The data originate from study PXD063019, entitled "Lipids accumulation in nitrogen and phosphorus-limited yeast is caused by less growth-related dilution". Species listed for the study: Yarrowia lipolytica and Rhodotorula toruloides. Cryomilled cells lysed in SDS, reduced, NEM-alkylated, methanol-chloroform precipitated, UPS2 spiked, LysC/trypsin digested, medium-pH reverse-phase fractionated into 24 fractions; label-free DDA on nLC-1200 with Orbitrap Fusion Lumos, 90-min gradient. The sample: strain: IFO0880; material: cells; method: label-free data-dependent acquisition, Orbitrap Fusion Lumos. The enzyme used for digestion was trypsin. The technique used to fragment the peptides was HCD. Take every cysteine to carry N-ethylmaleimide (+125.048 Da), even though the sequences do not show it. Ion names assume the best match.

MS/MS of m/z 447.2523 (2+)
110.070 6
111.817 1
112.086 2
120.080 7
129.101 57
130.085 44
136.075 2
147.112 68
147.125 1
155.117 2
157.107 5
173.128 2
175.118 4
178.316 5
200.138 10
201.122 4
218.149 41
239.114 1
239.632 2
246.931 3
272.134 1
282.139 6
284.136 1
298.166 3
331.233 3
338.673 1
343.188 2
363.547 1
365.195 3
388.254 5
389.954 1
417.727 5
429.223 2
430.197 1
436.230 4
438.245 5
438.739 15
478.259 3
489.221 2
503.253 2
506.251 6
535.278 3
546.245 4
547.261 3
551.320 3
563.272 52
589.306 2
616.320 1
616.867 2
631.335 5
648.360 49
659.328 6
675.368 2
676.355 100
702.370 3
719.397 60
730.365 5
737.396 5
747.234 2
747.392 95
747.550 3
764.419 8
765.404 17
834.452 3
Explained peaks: 147.112 = y1 +K, 218.149 = y2 +A, 331.233 = y3 +L, 388.254 = y4 +G, 551.320 = y5 +Y, 737.396 = y6 +W, 343.188 = b2 +RW, 506.251 = b3 +Y, 563.272 = b4 +G, 282.139 = b4++, 676.355 = b5 +L, 747.392 = b6 +A, 129.101 = y1-H2O, 130.085 = y1-NH3, 200.138 = y2-H2O, 201.122 = y2-NH3, 489.221 = b3-NH3, 546.245 = b4-NH3, 659.328 = b5-NH3, 730.365 = b6-NH3, 365.195 = b6-H2O++, 478.259 = a3, 535.278 = a4, 648.360 = a5, 719.397 = a6, 438.245 = parent-H2O++, 438.739 = parent-NH3++, 112.086 = imm. R-NH3, 136.075 = imm. Y
Leading candidate: RWYGLAK (99%)
Error: -2.1 ppm; Intensity explained: 85%; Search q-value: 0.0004